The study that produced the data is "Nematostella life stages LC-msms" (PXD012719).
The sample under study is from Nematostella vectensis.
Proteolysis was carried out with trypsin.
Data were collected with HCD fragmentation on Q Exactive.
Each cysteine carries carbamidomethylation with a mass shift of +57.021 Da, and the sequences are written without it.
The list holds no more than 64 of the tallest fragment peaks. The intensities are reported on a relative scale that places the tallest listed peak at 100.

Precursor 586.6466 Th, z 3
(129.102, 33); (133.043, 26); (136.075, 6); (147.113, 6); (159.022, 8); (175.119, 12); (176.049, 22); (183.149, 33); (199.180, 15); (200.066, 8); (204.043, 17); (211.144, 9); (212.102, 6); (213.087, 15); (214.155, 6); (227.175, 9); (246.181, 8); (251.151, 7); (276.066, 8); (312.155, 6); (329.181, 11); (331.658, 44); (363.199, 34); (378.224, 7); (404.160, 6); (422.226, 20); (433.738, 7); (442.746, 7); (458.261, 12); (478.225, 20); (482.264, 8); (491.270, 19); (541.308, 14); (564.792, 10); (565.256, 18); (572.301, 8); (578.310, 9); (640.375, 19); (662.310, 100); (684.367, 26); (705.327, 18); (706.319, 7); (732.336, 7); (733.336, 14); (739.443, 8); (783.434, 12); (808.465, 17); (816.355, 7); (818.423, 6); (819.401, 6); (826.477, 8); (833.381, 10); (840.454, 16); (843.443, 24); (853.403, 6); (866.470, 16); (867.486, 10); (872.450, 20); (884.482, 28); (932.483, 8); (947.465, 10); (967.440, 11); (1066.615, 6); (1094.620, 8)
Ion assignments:
m/z 147.113: y(1) +K
m/z 246.181: y(2) +V
m/z 458.261: y(4) +PD
m/z 705.327: y(6) +SC
m/z 833.381: y(7) +Q
m/z 541.308: b(5)
m/z 640.375: b(6) +V
m/z 739.443: b(7) +V
m/z 826.477: b(8) +S
m/z 129.102: y(1)-H2O
m/z 816.355: y(7)-NH3
m/z 808.465: b(8)-H2O
m/z 133.043: imm. C(cam)
Candidate peptides:
1. VRLGDVVSVQSCPDVK: 0.90
Modifications: only the fixed ones | Elemental formula: C74H128N22O25S | Theoretical neutral mass: 1756.9142 Da | Matched intensity: 20% | Bonds covered: 9 of 15 | Protein match: vesicle-fusing ATPase (NEMVEDRAFT_v1g190325, A7SJ61) | Species: Nematostella vectensis